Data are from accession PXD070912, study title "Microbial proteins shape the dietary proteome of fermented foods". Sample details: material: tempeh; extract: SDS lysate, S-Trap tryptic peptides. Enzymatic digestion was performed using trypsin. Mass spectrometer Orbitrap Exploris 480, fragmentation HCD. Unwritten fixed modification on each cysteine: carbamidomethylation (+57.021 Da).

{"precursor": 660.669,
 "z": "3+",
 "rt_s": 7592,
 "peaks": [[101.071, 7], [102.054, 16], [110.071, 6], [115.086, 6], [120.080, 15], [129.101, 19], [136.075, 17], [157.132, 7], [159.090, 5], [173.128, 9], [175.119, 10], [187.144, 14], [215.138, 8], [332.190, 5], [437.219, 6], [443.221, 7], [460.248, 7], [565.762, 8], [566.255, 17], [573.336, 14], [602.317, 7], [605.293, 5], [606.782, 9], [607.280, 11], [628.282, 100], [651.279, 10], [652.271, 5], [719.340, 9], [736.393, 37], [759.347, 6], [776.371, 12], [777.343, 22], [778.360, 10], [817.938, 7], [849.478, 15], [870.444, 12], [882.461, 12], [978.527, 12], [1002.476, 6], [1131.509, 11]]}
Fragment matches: 332.190 -> y3 | 460.248 -> y4 | 573.336 -> y5 | 736.393 -> y6 | 849.478 -> y7 | 978.527 -> y8 | 602.317 -> y10++ | 605.293 -> b5 | 777.343 -> b7 | 1002.476 -> b9 | 1131.509 -> b10 | 566.255 -> b10++ | 129.101 -> y1-H2O | 443.221 -> y4-NH3 | 759.347 -> b7-H2O | 101.071 -> Imm-Q | 102.054 -> Imm-E | 136.075 -> Imm-Y
Rank 1: RPSYTN[Deamidated]GPQEIYIQQGK - doubtful, 35%
Observed mass: 1978.985 Da